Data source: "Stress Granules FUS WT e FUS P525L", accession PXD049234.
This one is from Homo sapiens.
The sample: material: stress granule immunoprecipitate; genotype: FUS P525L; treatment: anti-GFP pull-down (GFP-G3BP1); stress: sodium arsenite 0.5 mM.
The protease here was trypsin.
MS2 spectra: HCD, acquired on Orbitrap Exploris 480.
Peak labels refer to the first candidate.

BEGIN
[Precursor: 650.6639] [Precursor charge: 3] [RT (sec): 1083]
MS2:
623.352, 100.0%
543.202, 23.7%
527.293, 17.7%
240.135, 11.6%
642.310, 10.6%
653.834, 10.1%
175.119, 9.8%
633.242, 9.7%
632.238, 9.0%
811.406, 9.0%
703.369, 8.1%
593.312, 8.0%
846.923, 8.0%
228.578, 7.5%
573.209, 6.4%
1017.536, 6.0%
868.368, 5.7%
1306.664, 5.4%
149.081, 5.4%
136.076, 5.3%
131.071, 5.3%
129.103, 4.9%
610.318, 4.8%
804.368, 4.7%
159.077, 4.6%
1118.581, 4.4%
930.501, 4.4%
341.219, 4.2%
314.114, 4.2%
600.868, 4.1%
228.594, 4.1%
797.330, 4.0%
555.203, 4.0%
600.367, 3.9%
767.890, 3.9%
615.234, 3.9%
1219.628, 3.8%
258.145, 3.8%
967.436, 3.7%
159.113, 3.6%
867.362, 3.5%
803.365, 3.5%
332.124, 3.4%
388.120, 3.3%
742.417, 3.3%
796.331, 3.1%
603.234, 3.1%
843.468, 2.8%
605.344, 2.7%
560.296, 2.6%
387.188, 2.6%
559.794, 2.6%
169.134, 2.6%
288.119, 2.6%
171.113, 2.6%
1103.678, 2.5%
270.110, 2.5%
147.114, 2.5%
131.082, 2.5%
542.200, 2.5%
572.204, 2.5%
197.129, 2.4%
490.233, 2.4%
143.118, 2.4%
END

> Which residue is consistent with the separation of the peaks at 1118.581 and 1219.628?
A gap of 101.047 fits threonine (T), residue mass 101.048.

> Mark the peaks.
| m/z | ion |
|---|---|
| 131.082 | a2+ |
| 159.077 | b2+ |
| 175.119 | y1+ |
| 240.135 | b3-H2O+ |
| 258.145 | b3+ |
| 270.110 | int. ASE-H2O |
| 288.119 | int. ASE |
| 387.188 | int. VASE |
| 527.293 | y5+ |
| 559.794 | y11++ |
| 560.296 | y11++ iso1 |
| 610.318 | y12++ |
| 653.834 | y13++ |
| 703.369 | y14++ |
| 742.417 | y7+ |
| 767.890 | y15++ |
| 811.406 | y16++ |
| 843.468 | y8+ |
| 846.923 | y17++ |
| 930.501 | y9+ |
| 1017.536 | y10+ |
| 1118.581 | y11+ |
| 1219.628 | y12+ |
| 1306.664 | y13+ |

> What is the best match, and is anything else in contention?
ASVASEVSTTSSTSKPPTGR
Confidence in the match: high

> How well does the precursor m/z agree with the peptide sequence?
The calculated m/z is 650.6640, so the error is -0.1 ppm.